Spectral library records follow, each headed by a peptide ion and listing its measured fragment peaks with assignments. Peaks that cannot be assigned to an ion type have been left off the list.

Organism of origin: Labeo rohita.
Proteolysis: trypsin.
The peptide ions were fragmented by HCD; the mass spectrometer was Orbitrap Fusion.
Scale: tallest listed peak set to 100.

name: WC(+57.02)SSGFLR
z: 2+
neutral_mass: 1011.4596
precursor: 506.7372
x: [120.080, 158.091, 159.090, 175.118, 271.174, 288.201, 319.119, 347.117, 492.291, 498.223, 579.321, 666.353, 809.356, 826.381]
height: [55, 4, 100, 25, 8, 9, 10, 8, 17, 12, 25, 90, 11, 86]
assignment: ["imm(F)", "y1-NH3", "imm(W)", "y1", "y2-NH3", "y2", "a2", "b2", "y4", "precursor-NH3^2", "y5", "y6", "y7-NH3", "y7"]
Conf.: 0.99

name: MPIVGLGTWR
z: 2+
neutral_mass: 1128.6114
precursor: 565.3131
x: [104.052, 159.075, 159.090, 175.117, 183.148, 185.163, 201.104, 211.142, 213.158, 229.099, 310.210, 324.172, 342.182, 344.171, 367.234, 413.255, 441.250, 499.789, 519.265, 632.348, 672.337, 689.368, 788.435, 901.516, 998.567]
height: [20, 2, 3, 12, 37, 5, 16, 29, 3, 15, 13, 6, 46, 2, 4, 6, 8, 24, 17, 12, 3, 95, 100, 43, 34]
assignment: ["imm(M)", "internal GT", "imm(W)", "y1", "internal PI-CO", "internal IV-CO", "a2", "internal PI", "internal IV", "b2", "internal PIV", "b3-H2O", "b3", "y2-NH3", "internal PIVG", "a4", "b4", "y9^2", "y4", "y5", "y6-NH3", "y6", "y7", "y8", "y9"]
Conf.: 0.99

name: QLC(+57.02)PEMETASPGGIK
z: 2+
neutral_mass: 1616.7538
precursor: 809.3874
x: [101.070, 102.055, 129.101, 133.042, 147.112, 199.106, 212.101, 214.154, 224.139, 225.121, 227.101, 242.148, 260.194, 384.168, 385.153, 387.131, 402.178, 471.289, 487.182, 558.319, 608.792, 629.351, 688.808, 730.403, 800.375, 859.442, 990.478, 1119.514, 1216.577, 1376.611]
height: [7, 4, 22, 38, 12, 5, 13, 32, 13, 10, 17, 26, 5, 18, 21, 10, 32, 36, 6, 18, 23, 11, 22, 19, 41, 27, 28, 11, 100, 25]
assignment: ["a1", "imm(E)", "y1-H2O", "imm(C(cam))", "y1", "internal PE-CO", "internal PGG", "a2", "b2-H2O", "b2-NH3", "internal PE", "b2", "y2", "b3-H2O", "b3-NH3", "internal C(+57.02)PE", "b3", "y5", "internal PEME", "y6", "y12^2", "y7", "y13^2", "y8", "precursor-H2O^2", "y9", "y10", "y11", "y12", "y13"]
Conf.: 0.99